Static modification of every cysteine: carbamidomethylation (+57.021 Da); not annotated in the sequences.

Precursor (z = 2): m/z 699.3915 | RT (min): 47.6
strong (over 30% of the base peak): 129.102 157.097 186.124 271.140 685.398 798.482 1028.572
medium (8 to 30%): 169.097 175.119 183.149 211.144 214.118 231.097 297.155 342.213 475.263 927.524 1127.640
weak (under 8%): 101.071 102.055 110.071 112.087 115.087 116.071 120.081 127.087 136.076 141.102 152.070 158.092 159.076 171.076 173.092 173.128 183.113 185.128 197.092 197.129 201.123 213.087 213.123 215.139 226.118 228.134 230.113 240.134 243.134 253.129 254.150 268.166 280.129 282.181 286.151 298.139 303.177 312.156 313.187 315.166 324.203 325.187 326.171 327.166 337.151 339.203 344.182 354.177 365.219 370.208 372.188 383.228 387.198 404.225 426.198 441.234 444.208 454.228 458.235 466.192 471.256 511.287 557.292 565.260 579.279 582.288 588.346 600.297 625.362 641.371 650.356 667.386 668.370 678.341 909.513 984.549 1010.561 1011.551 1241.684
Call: GVNVTELPIATQR
Conf.: almost certain
Modified residues: none | Precursor mass error: +0.7 ppm | Bond coverage: 11 of 12 | Observed mass: 1396.768 Da | Order not shown by the fragments: G1-V2
Explained peaks:
| m/z | ion |
|---|---|
| 101.071 | imm Q |
| 102.055 | imm E |
| 112.087 | imm R-NH3 |
| 129.102 | a2 |
| 157.097 | b2 |
| 158.092 | y1-NH3 |
| 173.092 | internal-AT |
| 173.128 | internal-VT-CO |
| 175.119 | y1 |
| 183.113 | internal-VT-H2O |
| 183.149 | internal-LP-CO |
| 185.128 | internal-IA |
| 186.124 | internal-VN-CO |
| 201.123 | internal-VT |
| 211.144 | internal-LP |
| 213.087 | internal-TE-H2O |
| 214.118 | internal-VN |
| 215.139 | internal-EL-CO |
| 230.113 | internal-TQ |
| 231.097 | internal-TE |
| 243.134 | internal-EL |
| 253.129 | b3-H2O |
| 271.140 | b3 |
| 282.181 | internal-PIA |
| 286.151 | y2-NH3 |
| 297.155 | internal-NVT-H2O |
| 303.177 | y2 |
| 313.187 | internal-VNV |
| 315.166 | internal-NVT |
| 326.171 | internal-TEL-H2O |
| 342.213 | a4 |
| 344.182 | internal-TEL |
| 370.208 | b4 |
| 383.228 | internal-PIAT |
| 387.198 | y3-NH3 |
| 404.225 | y3 |
| 441.234 | internal-TELP |
| 444.208 | internal-NVTE |
| 454.228 | b5-NH3 |
| 458.235 | y4-NH3 |
| 471.256 | b5 |
| 475.263 | y4 |
| 511.287 | internal-PIATQ |
| 582.288 | b6-H2O |
| 588.346 | y5 |
| 600.297 | b6 |
| 667.386 | y6-H2O |
| 668.370 | y6-NH3 |
| 685.398 | y6 |
| 798.482 | y7 |
| 909.513 | y8-H2O |
| 927.524 | y8 |
| 1010.561 | y9-H2O |
| 1011.551 | y9-NH3 |
| 1028.572 | y9 |
| 1127.640 | y10 |
| 1241.684 | y11 |

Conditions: Taxon: Synechococcus elongatus PCC 7942 = FACHB-805. Experimental condition: strain: PCC 7942; material: isolated thylakoid membranes; genotype: wild type; medium: BG11; treatment: growth light (40 µmol photons m-2 s-1); time: 14 days. Cleavage enzyme: trypsin. Recorded on Q Exactive.